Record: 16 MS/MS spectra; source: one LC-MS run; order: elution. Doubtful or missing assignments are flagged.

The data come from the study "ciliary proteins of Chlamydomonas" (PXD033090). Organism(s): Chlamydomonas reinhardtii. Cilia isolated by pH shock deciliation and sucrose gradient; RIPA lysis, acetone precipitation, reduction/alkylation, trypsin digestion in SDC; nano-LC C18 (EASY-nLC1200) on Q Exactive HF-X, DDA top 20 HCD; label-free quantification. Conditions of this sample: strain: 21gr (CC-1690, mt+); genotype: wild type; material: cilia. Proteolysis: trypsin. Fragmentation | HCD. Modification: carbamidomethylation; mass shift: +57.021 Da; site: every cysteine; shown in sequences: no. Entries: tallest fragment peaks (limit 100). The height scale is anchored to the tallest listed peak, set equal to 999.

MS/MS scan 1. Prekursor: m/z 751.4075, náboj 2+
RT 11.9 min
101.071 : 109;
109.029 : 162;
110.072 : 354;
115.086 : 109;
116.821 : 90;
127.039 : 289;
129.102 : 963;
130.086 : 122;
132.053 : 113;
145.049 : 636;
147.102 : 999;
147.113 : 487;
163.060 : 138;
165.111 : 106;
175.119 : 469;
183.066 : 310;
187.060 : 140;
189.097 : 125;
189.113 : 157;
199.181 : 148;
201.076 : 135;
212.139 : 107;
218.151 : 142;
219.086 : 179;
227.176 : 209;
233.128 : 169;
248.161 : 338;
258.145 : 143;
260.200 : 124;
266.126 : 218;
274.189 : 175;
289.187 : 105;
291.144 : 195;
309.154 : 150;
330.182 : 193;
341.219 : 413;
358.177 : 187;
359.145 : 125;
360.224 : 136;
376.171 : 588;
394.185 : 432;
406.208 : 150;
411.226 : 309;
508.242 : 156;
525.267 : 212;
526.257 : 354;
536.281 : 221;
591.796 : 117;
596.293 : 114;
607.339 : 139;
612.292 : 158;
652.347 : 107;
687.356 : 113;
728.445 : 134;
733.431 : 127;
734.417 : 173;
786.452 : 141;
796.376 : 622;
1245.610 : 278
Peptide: not identified

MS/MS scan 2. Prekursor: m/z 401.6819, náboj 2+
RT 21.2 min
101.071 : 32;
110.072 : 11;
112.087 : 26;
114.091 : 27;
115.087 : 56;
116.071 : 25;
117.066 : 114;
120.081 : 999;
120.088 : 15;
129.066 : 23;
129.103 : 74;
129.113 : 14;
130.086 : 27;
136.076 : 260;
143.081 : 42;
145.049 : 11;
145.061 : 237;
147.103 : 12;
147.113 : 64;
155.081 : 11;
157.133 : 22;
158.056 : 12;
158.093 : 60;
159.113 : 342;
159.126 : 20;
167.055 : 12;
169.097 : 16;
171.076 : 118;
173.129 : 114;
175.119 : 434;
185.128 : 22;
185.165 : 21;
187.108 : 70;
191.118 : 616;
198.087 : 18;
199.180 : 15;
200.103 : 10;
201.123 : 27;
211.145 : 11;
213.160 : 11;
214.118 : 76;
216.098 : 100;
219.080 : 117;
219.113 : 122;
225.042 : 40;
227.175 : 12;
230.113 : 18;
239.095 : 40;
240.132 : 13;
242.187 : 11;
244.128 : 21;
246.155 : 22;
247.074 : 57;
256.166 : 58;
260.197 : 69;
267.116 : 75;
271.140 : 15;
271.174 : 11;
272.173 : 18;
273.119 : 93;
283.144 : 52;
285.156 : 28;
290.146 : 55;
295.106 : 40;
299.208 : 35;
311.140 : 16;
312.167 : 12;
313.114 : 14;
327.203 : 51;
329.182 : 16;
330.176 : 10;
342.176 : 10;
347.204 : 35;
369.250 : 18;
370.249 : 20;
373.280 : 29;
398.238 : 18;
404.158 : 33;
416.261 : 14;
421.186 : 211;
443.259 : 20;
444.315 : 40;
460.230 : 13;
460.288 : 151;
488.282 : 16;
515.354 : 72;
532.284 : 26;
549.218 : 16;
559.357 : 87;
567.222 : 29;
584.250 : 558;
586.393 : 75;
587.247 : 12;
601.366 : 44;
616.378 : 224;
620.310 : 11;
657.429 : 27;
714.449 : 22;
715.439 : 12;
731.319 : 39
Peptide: no peptide assigned
Some peaks fit a peptide that may have been co-isolated: SGAAAALLK/2 at m/z 401.25, with b2 145.06, y1 147.11, b3 216.10, y2 260.20, y3 373.28, y4 444.32, y5 515.35, y6 586.39, y7 657.43, y8 714.45

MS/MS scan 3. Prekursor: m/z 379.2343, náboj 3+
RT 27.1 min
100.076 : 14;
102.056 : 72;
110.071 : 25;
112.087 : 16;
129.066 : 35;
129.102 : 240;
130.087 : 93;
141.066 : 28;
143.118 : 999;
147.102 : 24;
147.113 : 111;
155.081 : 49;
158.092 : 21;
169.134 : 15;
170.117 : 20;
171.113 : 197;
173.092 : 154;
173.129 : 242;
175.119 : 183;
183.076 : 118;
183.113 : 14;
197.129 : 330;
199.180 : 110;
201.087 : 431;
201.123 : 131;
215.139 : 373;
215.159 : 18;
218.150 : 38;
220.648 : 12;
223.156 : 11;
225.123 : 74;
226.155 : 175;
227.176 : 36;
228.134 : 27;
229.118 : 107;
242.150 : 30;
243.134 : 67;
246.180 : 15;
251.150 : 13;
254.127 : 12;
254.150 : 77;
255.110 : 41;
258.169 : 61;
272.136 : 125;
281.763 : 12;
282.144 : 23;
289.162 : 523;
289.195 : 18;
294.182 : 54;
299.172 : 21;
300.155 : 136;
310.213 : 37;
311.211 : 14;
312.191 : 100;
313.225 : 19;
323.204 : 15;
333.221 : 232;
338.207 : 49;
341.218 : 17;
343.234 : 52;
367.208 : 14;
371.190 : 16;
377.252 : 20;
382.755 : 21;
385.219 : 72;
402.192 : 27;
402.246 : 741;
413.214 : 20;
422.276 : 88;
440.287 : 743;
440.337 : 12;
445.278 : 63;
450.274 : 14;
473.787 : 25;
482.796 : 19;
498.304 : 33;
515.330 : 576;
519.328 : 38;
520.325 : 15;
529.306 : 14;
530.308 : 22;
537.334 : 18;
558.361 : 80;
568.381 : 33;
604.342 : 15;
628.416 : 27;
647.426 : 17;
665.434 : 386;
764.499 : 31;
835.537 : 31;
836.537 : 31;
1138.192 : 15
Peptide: AVEAVPKPPVK selected as M+1 [0.90]
Ions assigned: {"102.06": "E immonium", "129.10": "y1-H2O", "130.09": "y1-NH3", "143.12": "a2", "147.11": "y1", "171.11": "b2", "220.65": "y4^2", "246.18": "y2", "282.14": "b3-H2O", "294.18": "internal PPV", "300.16": "b3", "333.22": "y6^2", "343.23": "y3", "371.19": "b4", "382.76": "y7^2", "422.28": "y4-H2O", "440.29": "y4", "473.79": "y9-H2O^2", "482.80": "y9^2", "519.33": "internal PKPPV", "568.38": "y5", "665.43": "y6", "764.50": "y7", "835.54": "y8", "836.54": "y8 isotope"}

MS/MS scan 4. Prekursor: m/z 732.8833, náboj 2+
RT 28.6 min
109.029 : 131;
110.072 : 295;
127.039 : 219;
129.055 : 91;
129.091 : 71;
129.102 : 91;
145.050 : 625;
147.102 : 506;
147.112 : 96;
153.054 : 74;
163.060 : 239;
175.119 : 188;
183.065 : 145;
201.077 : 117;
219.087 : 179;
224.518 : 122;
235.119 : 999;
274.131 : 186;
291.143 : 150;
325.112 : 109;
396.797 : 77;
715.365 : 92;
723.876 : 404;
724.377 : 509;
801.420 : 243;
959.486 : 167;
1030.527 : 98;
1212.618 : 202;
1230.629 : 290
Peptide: HPSLASAPGTGGSLGR [0.90]
Ions assigned: {"110.07": "H immonium", "175.12": "y1", "235.12": "b2", "723.88": "precursor-H2O^2", "724.38": "precursor-H2O^2 isotope", "801.42": "y9", "959.49": "y11", "1030.53": "y12"}

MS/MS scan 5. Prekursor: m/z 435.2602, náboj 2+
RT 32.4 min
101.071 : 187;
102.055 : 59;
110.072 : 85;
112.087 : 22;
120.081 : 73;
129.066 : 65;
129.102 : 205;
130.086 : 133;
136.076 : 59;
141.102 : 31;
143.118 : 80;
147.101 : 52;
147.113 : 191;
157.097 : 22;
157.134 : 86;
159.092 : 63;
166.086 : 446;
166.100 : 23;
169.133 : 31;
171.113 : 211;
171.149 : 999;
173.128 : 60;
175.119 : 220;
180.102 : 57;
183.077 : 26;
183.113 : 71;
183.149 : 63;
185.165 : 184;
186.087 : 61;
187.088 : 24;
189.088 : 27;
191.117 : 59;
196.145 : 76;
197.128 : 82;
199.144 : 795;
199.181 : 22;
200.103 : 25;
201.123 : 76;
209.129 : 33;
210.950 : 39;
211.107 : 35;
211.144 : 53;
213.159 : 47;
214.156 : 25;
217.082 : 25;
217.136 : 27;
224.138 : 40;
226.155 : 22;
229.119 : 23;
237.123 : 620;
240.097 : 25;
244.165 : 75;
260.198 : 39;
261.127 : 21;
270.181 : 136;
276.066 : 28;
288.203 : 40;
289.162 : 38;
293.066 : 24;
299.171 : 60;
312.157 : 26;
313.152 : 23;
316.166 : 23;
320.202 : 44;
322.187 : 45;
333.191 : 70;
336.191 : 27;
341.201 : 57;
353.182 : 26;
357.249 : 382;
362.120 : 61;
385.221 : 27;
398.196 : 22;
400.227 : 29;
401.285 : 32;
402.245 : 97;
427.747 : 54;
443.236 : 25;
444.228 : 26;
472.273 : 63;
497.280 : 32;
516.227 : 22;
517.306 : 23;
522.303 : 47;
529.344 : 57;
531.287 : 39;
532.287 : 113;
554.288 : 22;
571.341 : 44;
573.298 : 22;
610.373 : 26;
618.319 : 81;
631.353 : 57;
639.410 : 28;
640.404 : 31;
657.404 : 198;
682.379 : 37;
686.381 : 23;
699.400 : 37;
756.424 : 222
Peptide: LGQVDPLK [0.98]
Ions assigned: {"101.07": "Q immonium", "129.10": "y1-H2O", "130.09": "y1-NH3", "143.12": "a2", "147.11": "y1", "171.11": "b2", "260.20": "y2", "299.17": "b3", "341.20": "y6-H2O^2", "357.25": "y3", "472.27": "y4", "571.34": "y5", "682.38": "y6-NH3", "699.40": "y6", "756.42": "y7"}

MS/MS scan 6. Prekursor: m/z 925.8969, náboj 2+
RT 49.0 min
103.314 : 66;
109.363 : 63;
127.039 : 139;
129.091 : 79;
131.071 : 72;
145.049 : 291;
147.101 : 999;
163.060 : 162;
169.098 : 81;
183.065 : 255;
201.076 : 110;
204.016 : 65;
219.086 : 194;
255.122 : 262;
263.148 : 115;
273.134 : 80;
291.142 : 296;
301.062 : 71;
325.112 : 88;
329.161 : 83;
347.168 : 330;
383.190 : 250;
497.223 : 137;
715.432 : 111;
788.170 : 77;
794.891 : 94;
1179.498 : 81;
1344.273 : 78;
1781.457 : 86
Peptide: not identified

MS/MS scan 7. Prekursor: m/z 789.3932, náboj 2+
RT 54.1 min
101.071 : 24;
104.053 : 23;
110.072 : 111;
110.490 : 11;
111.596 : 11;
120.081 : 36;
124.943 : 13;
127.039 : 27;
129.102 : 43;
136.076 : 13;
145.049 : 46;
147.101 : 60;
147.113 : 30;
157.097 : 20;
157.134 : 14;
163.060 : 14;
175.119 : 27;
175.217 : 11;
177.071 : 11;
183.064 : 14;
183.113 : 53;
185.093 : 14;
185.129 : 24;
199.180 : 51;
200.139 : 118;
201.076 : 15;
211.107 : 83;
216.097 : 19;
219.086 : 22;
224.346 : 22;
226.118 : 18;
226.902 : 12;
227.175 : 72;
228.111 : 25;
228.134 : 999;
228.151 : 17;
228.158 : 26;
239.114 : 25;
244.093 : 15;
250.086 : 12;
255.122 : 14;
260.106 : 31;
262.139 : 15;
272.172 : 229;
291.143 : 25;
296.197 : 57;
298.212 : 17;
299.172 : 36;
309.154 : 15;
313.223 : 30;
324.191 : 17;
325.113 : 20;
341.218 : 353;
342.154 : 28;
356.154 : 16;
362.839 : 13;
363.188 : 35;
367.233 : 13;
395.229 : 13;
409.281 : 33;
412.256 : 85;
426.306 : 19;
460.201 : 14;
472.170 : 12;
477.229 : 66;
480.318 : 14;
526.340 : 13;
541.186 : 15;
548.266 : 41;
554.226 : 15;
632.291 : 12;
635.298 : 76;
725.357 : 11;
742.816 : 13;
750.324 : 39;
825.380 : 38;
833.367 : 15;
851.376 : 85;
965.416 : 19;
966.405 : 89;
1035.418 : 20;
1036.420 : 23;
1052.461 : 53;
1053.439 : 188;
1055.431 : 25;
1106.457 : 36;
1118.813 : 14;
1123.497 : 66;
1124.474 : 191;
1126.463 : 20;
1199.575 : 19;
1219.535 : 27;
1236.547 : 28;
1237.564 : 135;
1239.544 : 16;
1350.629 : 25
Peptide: unassigned
Some peaks fit a peptide that may have been co-isolated: INILASNTDSANTDK/2 at m/z 788.90, with y1 147.11, b2 228.13, y2 262.14, b3 341.22, y3 363.19, y4 477.23, y5 548.27, y6 635.30, y7 750.32, y8 851.38, y9 965.42

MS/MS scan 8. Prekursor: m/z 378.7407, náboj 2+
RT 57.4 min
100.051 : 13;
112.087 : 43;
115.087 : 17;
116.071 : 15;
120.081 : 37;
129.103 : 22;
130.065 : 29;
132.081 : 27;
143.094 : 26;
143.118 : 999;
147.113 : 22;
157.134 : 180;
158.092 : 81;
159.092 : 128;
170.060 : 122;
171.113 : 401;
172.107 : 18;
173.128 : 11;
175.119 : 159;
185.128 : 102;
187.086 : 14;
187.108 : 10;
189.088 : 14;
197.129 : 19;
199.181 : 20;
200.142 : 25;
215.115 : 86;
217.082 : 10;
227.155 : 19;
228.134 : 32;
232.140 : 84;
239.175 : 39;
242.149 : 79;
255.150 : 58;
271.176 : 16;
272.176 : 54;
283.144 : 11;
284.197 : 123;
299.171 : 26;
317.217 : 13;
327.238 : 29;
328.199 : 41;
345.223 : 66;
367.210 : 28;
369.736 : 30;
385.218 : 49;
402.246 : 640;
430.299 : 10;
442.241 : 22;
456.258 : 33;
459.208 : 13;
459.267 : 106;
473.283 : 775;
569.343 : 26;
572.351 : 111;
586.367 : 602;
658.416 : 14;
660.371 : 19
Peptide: GILAGLGR [0.95]
Ions assigned: {"112.09": "R-NH3 immonium", "143.12": "a2", "157.13": "internal LA-CO", "158.09": "y1-NH3", "171.11": "b2", "175.12": "y1", "185.13": "internal LA", "215.12": "y2-NH3", "228.13": "internal GLG", "232.14": "y2", "242.15": "internal LAG", "284.20": "b3", "299.17": "internal AGLG", "328.20": "y3-NH3", "345.22": "y3", "369.74": "precursor-H2O^2", "385.22": "y4-NH3", "402.25": "y4", "456.26": "y5-NH3", "473.28": "y5", "569.34": "y6-NH3", "586.37": "y6"}

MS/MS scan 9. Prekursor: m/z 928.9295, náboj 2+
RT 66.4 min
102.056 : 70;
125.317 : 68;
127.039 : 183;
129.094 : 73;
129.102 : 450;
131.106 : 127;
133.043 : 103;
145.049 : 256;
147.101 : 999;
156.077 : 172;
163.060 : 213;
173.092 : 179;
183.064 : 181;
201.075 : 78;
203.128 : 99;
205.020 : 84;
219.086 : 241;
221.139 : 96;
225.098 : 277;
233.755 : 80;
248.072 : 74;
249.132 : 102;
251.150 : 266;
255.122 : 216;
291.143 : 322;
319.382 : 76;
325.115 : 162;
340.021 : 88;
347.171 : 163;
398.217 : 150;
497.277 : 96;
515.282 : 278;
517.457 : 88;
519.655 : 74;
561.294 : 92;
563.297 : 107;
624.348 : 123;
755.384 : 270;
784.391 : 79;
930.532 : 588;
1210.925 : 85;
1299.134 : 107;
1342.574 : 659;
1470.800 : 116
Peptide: KVTADPMDEDMPSPPAR [0.60]
Ions assigned: {"102.06": "E immonium", "497.28": "b5-H2O", "515.28": "b5", "624.35": "y6", "755.38": "y7", "1342.57": "y12"}

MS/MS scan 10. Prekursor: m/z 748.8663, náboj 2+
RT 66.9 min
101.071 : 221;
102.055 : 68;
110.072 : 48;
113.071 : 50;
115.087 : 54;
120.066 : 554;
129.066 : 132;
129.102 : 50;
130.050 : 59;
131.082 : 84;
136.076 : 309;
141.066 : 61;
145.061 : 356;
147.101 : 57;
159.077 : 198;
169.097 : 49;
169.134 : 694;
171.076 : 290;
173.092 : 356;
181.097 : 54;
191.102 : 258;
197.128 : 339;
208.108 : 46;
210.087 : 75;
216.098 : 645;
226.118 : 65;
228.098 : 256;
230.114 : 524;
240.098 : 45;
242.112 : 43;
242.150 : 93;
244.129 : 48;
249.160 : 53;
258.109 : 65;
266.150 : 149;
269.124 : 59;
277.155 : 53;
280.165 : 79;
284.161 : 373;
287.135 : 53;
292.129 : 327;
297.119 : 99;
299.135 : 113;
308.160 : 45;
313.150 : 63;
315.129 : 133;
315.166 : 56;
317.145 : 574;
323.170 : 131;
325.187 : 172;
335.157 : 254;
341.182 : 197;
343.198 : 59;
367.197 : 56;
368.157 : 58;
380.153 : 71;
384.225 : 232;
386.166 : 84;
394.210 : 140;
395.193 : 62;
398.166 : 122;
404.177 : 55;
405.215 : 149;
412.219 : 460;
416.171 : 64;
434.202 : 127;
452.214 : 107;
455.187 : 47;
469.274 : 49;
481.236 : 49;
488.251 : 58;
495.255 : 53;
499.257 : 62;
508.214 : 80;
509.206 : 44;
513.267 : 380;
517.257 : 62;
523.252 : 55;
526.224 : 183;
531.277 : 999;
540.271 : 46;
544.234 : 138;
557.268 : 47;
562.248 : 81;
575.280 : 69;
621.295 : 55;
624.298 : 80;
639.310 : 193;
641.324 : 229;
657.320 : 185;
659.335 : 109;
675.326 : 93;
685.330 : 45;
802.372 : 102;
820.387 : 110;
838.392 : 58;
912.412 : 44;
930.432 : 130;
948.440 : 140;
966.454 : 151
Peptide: not identified

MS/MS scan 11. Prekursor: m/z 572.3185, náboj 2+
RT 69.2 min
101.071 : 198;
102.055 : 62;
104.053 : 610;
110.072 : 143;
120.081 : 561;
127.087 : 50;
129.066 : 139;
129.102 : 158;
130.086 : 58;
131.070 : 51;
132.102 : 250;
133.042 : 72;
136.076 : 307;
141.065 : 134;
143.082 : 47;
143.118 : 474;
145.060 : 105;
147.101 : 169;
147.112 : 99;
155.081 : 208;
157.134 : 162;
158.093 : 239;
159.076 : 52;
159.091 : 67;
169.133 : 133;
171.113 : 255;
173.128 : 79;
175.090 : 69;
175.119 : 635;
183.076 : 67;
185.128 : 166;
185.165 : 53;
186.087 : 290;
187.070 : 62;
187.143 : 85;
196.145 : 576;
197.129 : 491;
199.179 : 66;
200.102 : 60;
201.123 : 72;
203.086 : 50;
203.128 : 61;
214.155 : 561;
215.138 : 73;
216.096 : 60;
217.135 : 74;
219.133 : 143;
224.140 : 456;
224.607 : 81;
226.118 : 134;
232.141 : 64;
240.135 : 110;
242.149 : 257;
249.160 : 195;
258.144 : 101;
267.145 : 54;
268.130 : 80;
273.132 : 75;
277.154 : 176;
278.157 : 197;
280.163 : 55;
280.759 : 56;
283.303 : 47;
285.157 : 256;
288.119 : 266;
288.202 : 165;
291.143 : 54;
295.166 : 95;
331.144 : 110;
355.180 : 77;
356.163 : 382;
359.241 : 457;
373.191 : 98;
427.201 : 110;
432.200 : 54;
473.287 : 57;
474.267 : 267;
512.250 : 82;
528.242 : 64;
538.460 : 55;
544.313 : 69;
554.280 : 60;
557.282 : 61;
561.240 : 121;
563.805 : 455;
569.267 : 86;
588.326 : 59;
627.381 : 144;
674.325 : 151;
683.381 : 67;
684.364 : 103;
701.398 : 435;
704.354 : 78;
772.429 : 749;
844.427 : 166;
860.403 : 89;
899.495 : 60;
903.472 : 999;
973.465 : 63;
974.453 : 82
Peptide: not identified
Some peaks fit a peptide that may have been co-isolated: QLMAQVDAIR/2 at m/z 572.81, with y1 175.12, b2 242.15, y2 288.20, y3 359.24, b3 373.19, y4 474.27, y6 701.40, y7 772.43, y8 903.47

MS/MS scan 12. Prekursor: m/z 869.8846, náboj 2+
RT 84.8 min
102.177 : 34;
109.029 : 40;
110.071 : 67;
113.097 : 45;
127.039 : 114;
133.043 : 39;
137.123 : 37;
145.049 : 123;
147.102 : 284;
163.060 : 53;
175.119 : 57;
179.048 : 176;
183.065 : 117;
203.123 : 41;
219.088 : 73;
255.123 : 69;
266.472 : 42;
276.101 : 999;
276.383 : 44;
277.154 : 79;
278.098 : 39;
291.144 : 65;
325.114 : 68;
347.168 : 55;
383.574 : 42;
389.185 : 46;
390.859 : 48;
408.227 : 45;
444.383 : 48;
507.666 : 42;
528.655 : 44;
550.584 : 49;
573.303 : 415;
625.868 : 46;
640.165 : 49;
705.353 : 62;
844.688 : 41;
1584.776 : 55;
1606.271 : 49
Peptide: unassigned

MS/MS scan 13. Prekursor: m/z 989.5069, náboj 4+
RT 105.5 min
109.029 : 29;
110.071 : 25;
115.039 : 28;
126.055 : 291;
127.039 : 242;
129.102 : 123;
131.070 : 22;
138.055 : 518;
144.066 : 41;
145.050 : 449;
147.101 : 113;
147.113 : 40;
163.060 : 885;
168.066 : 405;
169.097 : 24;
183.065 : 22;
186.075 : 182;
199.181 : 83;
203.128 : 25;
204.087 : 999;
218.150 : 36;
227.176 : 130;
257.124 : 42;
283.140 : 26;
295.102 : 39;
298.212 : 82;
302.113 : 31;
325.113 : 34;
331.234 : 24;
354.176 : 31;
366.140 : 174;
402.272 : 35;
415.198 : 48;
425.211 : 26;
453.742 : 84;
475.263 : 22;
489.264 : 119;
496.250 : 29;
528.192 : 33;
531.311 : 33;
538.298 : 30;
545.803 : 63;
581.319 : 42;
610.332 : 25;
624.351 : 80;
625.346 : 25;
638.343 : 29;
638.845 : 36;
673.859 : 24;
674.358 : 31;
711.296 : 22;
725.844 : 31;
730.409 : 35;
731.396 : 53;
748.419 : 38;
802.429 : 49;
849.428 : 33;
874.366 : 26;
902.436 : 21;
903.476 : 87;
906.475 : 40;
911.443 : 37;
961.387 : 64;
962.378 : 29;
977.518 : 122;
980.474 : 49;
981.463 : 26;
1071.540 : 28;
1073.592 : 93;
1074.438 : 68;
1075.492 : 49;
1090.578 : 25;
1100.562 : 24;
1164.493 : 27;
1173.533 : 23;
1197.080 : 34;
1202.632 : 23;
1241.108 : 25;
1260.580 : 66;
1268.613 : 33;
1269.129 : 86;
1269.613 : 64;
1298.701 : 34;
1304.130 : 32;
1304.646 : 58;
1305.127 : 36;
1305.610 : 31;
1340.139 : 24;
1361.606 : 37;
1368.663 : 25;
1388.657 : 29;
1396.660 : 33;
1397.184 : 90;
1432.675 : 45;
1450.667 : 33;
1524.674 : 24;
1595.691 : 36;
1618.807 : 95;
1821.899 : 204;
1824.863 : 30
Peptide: none found

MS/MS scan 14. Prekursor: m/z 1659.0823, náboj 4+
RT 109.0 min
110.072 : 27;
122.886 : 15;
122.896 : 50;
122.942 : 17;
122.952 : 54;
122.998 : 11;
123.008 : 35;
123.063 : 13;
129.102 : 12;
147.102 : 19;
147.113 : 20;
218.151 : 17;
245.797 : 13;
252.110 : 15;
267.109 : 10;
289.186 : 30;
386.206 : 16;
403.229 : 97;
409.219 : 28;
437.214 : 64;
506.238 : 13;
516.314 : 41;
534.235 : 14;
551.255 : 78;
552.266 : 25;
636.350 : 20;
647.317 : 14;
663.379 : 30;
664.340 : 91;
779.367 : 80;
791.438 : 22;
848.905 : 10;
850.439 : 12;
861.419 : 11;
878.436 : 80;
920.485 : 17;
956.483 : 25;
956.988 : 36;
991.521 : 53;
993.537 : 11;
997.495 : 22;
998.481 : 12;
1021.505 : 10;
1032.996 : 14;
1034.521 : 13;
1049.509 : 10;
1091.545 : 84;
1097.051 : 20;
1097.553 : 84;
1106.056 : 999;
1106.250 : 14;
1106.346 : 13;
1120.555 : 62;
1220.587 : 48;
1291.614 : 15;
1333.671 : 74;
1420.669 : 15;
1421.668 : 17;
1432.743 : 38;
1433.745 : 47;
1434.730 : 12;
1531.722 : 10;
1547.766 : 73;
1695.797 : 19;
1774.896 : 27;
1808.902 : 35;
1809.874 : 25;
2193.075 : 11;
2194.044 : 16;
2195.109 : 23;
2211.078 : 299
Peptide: none found

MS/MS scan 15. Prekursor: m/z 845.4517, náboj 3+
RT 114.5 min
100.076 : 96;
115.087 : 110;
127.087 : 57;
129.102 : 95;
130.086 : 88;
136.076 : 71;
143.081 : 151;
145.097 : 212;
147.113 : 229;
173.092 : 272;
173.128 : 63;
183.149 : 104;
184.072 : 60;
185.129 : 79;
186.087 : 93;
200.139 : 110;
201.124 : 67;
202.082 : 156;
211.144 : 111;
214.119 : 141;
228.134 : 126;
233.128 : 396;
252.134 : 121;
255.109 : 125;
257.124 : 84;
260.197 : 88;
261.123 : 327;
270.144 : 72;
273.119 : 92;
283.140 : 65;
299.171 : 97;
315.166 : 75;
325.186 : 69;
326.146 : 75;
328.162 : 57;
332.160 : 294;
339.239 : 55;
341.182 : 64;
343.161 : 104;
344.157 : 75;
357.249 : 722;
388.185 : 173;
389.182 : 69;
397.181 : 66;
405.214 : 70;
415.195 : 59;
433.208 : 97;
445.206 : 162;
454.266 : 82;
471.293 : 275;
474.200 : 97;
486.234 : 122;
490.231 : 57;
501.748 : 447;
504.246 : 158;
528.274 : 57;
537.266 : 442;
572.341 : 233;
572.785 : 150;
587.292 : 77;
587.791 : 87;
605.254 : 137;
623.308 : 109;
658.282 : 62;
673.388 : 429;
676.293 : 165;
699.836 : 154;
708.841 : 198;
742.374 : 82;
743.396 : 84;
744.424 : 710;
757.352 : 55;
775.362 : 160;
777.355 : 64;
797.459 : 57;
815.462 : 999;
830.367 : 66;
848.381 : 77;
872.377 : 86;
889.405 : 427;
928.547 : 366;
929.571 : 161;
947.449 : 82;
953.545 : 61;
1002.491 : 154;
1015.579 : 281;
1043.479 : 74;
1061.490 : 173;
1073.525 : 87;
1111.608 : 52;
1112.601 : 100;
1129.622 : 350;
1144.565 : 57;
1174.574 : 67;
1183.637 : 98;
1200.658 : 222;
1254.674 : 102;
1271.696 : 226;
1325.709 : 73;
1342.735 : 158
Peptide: no reliable match

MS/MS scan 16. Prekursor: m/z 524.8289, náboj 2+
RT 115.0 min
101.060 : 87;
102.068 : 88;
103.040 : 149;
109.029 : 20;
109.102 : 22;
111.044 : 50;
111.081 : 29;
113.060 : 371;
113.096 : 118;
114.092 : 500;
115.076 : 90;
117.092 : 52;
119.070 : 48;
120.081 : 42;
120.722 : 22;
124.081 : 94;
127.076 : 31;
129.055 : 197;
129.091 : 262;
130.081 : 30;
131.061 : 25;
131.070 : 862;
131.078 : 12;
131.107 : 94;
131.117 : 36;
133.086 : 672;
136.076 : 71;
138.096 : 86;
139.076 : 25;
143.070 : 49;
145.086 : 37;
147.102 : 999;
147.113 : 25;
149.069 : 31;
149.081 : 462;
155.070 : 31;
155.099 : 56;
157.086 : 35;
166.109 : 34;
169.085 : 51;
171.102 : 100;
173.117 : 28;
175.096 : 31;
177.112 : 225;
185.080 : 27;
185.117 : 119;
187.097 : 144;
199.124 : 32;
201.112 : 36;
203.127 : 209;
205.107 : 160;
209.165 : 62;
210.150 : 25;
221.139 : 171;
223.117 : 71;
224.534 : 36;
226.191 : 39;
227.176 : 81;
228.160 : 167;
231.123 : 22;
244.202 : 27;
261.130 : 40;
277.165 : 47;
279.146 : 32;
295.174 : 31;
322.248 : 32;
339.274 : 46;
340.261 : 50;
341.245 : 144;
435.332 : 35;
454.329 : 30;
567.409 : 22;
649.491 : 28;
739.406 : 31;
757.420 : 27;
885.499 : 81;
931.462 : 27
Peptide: not identified